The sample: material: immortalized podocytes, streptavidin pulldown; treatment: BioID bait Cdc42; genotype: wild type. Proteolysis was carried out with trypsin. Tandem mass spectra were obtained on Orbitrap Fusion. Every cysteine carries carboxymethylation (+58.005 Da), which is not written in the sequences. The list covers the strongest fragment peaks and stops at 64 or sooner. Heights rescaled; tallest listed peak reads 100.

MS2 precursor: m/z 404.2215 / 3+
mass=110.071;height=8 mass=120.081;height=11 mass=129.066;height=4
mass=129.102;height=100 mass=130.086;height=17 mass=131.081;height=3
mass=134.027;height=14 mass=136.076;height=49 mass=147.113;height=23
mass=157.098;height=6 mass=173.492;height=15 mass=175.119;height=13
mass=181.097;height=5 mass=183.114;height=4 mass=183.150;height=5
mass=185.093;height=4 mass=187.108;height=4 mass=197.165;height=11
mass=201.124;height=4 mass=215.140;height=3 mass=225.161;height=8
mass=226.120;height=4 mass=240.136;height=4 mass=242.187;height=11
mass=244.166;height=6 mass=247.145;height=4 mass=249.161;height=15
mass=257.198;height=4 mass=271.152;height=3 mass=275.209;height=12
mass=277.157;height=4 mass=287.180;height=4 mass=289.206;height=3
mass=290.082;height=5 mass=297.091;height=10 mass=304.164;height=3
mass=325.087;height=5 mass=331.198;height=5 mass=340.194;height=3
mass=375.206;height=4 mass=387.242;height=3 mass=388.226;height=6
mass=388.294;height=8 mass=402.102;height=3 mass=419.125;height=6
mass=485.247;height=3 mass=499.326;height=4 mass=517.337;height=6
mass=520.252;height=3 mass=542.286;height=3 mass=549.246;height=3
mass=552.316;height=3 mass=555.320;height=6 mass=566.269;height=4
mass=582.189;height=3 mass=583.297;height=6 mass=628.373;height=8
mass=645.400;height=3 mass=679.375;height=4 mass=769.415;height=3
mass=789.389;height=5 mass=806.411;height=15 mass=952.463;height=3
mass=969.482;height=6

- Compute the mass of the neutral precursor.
  1209.643 Da, from (m/z − 1.00728) × 3.

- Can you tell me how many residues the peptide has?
  Number of residues: 9.

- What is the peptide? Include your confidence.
  - KLYCQELKK: 0.99

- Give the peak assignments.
  129.102 → y1-H2O
136.076 → imm Y
147.113 → y1
130.086 → y1-NH3
806.411 → y6
275.209 → y2
242.187 → b2
628.373 → y5-NH3
225.161 → b2-NH3
388.294 → y3
388.226 → b3-NH3
517.337 → y4
419.125 → internal CQE
969.482 → y7
789.389 → y6-NH3
566.269 → b4
499.326 → y4-H2O
257.198 → y2-H2O
645.400 → y5
485.247 → y7^2
952.463 → y7-NH3
387.242 → b3-H2O
549.246 → b4-NH3
582.189 → internal YCQE

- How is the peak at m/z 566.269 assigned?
  That peak, m/z 566.269, is b4: the first 4 residues (KLYC), charge 1+.